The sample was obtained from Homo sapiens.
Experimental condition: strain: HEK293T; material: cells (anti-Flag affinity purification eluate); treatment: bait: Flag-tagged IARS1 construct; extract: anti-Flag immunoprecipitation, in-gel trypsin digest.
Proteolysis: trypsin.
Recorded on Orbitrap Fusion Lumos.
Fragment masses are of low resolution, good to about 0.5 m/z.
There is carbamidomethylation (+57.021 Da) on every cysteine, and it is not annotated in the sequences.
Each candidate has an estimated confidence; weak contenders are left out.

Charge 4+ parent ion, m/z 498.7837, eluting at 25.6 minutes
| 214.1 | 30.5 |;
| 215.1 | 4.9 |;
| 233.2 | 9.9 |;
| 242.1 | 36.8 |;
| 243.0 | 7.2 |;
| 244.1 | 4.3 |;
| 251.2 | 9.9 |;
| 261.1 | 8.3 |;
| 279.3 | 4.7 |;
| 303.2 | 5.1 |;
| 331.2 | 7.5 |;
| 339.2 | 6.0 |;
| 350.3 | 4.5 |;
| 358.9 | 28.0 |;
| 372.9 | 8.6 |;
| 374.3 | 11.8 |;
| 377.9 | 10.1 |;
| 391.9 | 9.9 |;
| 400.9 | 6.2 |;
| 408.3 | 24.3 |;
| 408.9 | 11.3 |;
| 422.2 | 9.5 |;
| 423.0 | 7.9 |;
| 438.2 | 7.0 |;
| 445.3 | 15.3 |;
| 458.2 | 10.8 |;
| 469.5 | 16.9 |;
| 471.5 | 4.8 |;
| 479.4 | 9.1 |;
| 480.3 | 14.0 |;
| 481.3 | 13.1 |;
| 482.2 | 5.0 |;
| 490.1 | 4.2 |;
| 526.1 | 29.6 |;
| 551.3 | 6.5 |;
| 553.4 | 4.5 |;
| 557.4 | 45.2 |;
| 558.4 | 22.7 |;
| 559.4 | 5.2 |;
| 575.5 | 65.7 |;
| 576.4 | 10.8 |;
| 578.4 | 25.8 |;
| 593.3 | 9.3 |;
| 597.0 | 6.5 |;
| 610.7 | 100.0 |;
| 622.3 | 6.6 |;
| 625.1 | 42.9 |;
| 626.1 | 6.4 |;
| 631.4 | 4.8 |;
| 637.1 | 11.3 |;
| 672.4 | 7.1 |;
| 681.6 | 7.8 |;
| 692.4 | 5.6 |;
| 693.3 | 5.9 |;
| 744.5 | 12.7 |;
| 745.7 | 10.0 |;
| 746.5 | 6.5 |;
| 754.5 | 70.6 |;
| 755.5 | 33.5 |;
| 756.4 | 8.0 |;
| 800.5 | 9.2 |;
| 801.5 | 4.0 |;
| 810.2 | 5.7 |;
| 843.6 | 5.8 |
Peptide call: YPLKEIVVIHQDPEALK
How sure: 0.99
Formula: C93H150N22O26; Calculated monoisotopic mass: 1991.1092 Da; Precursor error: -1.7 ppm; Intensity explained: 51%; Backbone bonds with an ion: 12 of 16; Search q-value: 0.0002; From protein: Isoleucine--tRNA ligase, cytoplasmic (IARS1, P41252); Organism: Homo sapiens; Residues whose order the peaks leave open: K4-E5, P13-E14, A15-K17
Marked peaks: y16^3 = 610.7 | y10^2 = 575.5 | y5 = 557.4 | y11^2 = 625.1 | y2-18 = 242.1 | y9^2 = 526.1 | y15^3 or b15^3 = 578.4 | y8^2 = 469.5 | b6 = 744.5 | b3 = 374.3 | a2 = 233.2 | b7^2 = 422.2 | y7 = 800.5 | b12^3 = 479.4 | b6^2 = 372.9 | b2 = 261.1 | y12^2 = 681.6 | y3 = 331.2 | y6 = 672.4 | b10^2 = 597.0 | b7 = 843.6 | y14^2 = 810.2 | b5 = 631.4 | y7 isotope = 801.5